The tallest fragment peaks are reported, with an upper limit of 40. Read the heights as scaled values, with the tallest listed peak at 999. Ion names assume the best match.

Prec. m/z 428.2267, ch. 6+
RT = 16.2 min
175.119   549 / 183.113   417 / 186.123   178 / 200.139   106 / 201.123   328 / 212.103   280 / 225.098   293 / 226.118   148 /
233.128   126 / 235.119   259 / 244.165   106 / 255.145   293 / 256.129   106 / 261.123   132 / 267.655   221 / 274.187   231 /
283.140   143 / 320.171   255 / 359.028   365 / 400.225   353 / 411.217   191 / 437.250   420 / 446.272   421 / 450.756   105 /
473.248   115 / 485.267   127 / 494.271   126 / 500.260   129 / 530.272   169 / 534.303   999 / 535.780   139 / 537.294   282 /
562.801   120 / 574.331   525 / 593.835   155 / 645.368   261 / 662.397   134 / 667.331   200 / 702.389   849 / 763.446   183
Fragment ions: 175.119 -> y1; 274.187 -> y2; 437.250 -> y3; 534.303 -> y4; 267.655 -> y4²⁺; 662.397 -> y5; 763.446 -> y6; 450.756 -> y7²⁺; 494.271 -> y8²⁺; 562.801 -> y9²⁺; 645.368 -> y5-NH3; 485.267 -> y8-H2O²⁺; 530.272 -> b4-H2O; 667.331 -> b5-H2O; 500.260 -> b8-H2O²⁺; 535.780 -> b9-H2O²⁺; 201.123 -> a2; 186.123 -> int(GK); 200.139 -> int(KA); 225.098 -> int(HS); 226.118 -> int(APG); 233.128 -> int(PY-CO); 235.119 -> int(PH); 256.129 -> int(PGT); 261.123 -> int(PY); 320.171 -> int(YR)
Candidates: {"EVYRHFGKAPGTPHSHTKPYVR": "90%"}
Modifications: none
Molecular formula: C117H174N36O30
Monoisotopic mass: 2563.3197 Da
Share of listed intensity explained: 57%
Bonds covered: 9 of 21
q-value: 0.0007
Protein match: Large ribosomal subunit protein eL18 (RPL18, Q07020)
Residues: 147-168
Observed mass: 2563.317 Da
Order not fixed by the main ion series: E1-P13

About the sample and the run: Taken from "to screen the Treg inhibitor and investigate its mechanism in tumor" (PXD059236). Taxon: Homo sapiens. Sample details: strain: HEK293T expressing RUNX1-Clu-Myc; genotype: overexpression of RUNX1-Clu-Myc; treatment: MG132 then Lanatoside C; dose: MG132 5 µM; time: MG132 1 h, then Lanatoside C 6 h. Proteolysis: trypsin. Fragmentation was carried out by HCD, with Orbitrap Fusion Lumos as the instrument.